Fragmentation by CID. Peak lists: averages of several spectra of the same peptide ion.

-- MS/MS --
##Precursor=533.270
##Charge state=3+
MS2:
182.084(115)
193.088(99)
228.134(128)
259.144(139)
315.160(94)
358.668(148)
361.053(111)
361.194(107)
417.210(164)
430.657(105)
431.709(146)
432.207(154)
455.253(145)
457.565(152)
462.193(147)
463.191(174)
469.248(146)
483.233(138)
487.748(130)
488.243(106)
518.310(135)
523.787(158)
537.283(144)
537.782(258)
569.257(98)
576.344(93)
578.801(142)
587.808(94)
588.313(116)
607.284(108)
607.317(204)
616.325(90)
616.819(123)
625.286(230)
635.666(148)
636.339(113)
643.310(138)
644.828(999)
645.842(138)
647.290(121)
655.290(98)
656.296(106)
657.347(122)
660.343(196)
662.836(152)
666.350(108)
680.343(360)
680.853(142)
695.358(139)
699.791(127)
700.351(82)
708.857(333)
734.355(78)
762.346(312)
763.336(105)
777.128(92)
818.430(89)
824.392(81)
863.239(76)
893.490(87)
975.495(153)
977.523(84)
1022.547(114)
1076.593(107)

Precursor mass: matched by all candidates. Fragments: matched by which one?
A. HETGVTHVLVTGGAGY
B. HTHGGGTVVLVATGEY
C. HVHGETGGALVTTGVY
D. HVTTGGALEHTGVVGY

A, HETGVTHVLVTGGAGY. Per candidate, the matched b and y ions number 12 for A, 3 for B, 2 for C and 4 for D.

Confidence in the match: 99%
Peak labels:
- 182.08: y1
- 315.16: int(VTGG)
- 487.75: b9^2
- 488.24: b9^2 iso1
- 537.28: b10^2
- 537.78: y11^2
- 578.80: b11-H2O^2
- 587.81: b11^2
- 588.31: b11^2 iso1
- 607.28: b6-H2O
- 607.32: b12-H2O^2
- 616.33: b12^2
- 616.82: b12^2 iso1
- 625.29: b6
- 644.83: b13^2
- 657.35: y14-H2O^2
- 666.35: y14^2
- 680.34: b14^2
- 680.85: b14^2 iso1
- 708.86: b15^2
- 734.36: a7
- 762.35: b7
- 818.43: y9-H2O